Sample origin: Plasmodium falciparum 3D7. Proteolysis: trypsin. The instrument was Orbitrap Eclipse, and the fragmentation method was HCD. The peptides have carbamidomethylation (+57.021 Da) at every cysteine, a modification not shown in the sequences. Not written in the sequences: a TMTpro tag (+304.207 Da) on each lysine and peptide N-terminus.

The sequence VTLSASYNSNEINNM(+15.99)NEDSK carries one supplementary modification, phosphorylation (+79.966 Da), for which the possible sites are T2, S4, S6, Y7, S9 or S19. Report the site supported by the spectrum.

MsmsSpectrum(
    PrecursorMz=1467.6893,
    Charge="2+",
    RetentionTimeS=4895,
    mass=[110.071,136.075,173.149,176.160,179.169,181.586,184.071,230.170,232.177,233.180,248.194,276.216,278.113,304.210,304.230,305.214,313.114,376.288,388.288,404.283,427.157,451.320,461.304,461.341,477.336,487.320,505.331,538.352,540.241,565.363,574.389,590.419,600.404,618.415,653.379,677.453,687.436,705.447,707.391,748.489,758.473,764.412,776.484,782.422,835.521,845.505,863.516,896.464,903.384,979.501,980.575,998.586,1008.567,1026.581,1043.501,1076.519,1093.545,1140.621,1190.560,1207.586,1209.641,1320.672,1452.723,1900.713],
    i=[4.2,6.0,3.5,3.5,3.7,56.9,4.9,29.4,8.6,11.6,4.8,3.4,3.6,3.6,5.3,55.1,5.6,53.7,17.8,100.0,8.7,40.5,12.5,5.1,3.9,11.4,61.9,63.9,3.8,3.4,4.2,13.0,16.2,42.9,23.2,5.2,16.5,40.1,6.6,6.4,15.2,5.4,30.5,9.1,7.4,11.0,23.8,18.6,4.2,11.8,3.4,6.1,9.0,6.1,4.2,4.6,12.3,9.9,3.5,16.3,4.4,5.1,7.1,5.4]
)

The modification sits at S9, so the peptide is VTLSASYNS(+79.97)NEINNM(+15.99)NEDSK. b7 at 1026.581 and b8 at 1140.621 will fit S9 but will not fit Y7. Agreement with b6 at 863.516, b7 at 1026.581 and b8 at 1140.621 is found for S9 but not for S6. Modification at S9 explains b4 at 705.447, b5 at 776.484 and b6 at 863.516; modification at S4 does not.

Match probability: 0.99
Peaks accounted for:
451.320 → y1
538.352 → y2
653.379 → y3
782.422 → y4
896.464 → y5
1043.501 → y6
404.283 → b1
505.331 → b2
618.415 → b3
705.447 → b4
776.484 → b5
863.516 → b6
1026.581 → b7
1140.621 → b8
764.412 → y4-H2O
979.501 → y6-CH4SO
1093.545 → y7-CH4SO
1207.586 → y8-CH4SO
1320.672 → y9-CH4SO
487.320 → b2-H2O
600.404 → b3-H2O
687.436 → b4-H2O
758.473 → b5-H2O
845.505 → b6-H2O
1008.567 → b7-H2O
1209.641 → b9-H3PO4
1452.723 → b11-H3PO4
376.288 → a1
477.336 → a2
590.419 → a3
677.453 → a4
748.489 → a5
835.521 → a6
998.586 → a7
278.113 → YN internal
136.075 → immonium Y
305.214 → tag ion